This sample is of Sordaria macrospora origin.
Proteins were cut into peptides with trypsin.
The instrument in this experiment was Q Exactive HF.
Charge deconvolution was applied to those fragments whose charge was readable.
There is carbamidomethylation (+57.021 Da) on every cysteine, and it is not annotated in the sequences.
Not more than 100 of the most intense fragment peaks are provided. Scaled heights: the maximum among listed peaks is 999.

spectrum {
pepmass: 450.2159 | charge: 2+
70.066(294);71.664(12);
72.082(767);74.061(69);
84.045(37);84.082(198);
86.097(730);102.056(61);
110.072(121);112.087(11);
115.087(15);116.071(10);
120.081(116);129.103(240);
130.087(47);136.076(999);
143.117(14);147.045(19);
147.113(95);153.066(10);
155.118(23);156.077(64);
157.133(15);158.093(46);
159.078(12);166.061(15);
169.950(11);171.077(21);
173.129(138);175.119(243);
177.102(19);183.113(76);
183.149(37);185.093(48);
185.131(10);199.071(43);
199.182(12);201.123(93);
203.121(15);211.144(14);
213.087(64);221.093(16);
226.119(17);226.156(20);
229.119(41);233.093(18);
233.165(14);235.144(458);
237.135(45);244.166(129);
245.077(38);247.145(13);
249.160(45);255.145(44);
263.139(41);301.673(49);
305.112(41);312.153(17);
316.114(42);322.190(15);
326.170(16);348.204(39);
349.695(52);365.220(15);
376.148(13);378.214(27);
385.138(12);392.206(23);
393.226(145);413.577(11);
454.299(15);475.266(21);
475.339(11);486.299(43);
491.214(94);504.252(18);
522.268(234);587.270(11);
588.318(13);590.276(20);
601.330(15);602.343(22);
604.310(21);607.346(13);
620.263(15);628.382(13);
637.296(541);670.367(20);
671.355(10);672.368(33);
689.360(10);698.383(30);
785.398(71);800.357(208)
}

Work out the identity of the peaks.
mz,ion
175.119,y1+ +R
322.190,y2+ +F
393.226,y3+ +A
522.268,y4+ +E
637.296,y5+ +D
800.357,y6+ +Y
263.139,b2+ +VY
158.093,y1-NH3+
504.252,y4-H2O+
620.263,y5-NH3+
235.144,a2+
245.077,internal DE
316.114,internal DEA
72.082,Imm-V
84.045,Imm-E-H2O
102.056,Imm-E
112.087,Imm-R-NH3
120.081,Imm-F
136.076,Imm-Y

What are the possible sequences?
VYDEAFR
Probability correct: 99%

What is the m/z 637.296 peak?
m/z 637.296 = y5+; the last 5 residues (DEAFR), charge 1+.

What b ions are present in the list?
b2.

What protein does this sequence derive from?
Methyltransferase (SMACR_02092, A0A8S8ZKD6), residues 243 to 249.